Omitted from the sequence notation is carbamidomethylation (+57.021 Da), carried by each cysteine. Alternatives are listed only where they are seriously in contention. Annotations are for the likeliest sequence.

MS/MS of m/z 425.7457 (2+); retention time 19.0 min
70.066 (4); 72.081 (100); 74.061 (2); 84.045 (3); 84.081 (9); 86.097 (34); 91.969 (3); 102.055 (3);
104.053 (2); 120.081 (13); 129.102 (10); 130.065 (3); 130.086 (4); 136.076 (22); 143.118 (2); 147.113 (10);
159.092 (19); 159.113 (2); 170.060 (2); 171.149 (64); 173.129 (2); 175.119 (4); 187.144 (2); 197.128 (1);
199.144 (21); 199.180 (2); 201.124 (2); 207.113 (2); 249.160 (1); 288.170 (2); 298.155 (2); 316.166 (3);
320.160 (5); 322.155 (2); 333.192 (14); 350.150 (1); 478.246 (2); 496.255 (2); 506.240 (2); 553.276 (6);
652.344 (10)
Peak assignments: [(72.08, "V immonium"), (171.15, "a2"), (136.08, "Y immonium"), (199.14, "b2"), (159.09, "W immonium"), (333.19, "y2"), (652.34, "y5"), (147.11, "y1"), (129.10, "y1-H2O"), (84.08, "K-NH3 immonium"), (553.28, "y4"), (320.16, "int. VGY"), (130.09, "y1-NH3"), (316.17, "y2-NH3"), (496.26, "y3"), (506.24, "int. VGYW"), (322.16, "int. YW-CO"), (478.25, "y3-H2O"), (350.15, "int. YW")]
Sequence: VVVGYWK - 0.99
Modifications: none; Elemental formula: C43H63N9O9; Precursor error: +2.3 ppm; Matched intensity: 77%; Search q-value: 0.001; Observed mass: 849.477 Da

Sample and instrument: Protease for the digest: trypsin. Mass spectrometer Q Exactive, fragmentation HCD.